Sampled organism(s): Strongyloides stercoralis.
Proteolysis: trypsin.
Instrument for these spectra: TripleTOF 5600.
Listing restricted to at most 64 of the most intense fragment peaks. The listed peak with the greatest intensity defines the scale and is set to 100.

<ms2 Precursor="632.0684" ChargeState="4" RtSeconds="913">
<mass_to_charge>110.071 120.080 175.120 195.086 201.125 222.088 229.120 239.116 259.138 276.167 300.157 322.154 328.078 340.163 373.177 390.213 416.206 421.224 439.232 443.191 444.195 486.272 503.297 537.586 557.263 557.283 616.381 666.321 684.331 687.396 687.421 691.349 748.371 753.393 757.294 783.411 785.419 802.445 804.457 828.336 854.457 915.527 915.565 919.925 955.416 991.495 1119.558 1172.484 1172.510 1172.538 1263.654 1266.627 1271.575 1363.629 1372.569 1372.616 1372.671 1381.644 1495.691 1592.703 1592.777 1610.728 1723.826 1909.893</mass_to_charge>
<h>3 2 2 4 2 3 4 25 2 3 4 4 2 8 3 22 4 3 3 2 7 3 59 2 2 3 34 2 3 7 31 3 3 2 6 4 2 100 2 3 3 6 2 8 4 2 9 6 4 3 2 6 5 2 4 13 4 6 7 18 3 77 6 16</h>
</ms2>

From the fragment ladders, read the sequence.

Precursor m/z 632.0684 at 4+ works out to 2524.244 Da neutral mass.

Start at 19.018 (water plus a proton) and follow the y series from the C-terminus:
y1 175.120: +156.102 = R
y2 276.167: +101.047 = T
y3 390.213: +114.046 = N
y4 503.297: +113.084 = L/I
y5 616.381: +113.084 = L/I
y6 687.421: +71.040 = A
y7 802.445: +115.024 = D
y8 915.527: +113.082 = L/I
The whole peptide (MH+) lies 1609.72 above the last y ion, matching residues left unassigned

b series, N-terminal residue first, counted from a proton (1.007):
b2 239.116: +238.109 = possibly H + T
b3 340.163: +101.047 = T
b4 439.232: +99.069 = V
b(n) 684.331: +245.099 = possibly M + N
b(n) 783.411: +99.080 = V
b(n) 991.495: +208.084 = possibly A + H
b(n) 1119.558: +128.063 = possibly Q, or A + G
b(n) 1266.627: +147.069 = F
b(n) 1381.644: +115.017 = D
b(n) 1495.691: +114.047 = N
b(n) 1610.728: +115.037 = D
b(n) 1723.826: +113.098 = L/I
b(n) 1909.893: +186.067 = possibly W, or A + D, or E + G

Reading, N- to C-terminus: [gap 238.109]TV[gap 245.099]V[gap 208.084][gap 128.063]FDNDLDALLNTR (unresolved stretches are given as masses). Each L may be isoleucine.

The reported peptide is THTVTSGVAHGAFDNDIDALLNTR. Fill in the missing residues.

238.109 Da is TH, whose residues add up to 238.107.
245.099 Da is TSG, whose residues add up to 245.101.
208.084 Da is AH, whose residues add up to 208.096.
128.063 Da is GA, whose residues add up to 128.059.
Calculated mass 2524.231 Da; observed 2524.244 Da.

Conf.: very strong
Peak identities:
110.071	imm. H
120.080	imm. F
175.120	y1
201.125	TV internal
229.120	DI internal
239.116	b2
259.138	y2-NH3
276.167	y2
300.157	IDA internal
322.154	b3-H2O
340.163	b3
390.213	y3
421.224	b4-H2O
439.232	b4
486.272	y4-NH3
503.297	y4
537.586	b16+++
616.381	y5
666.321	b7-H2O
684.331	b7
687.421	y6
783.411	b8
785.419	y7-NH3
802.445	y7
915.527	y8
919.925	b18++
991.495	b10
1119.558	b12
1266.627	b13
1363.629	b14-H2O
1381.644	b14
1495.691	b15
1592.703	b16-H2O
1610.728	b16
1723.826	b17
1909.893	b19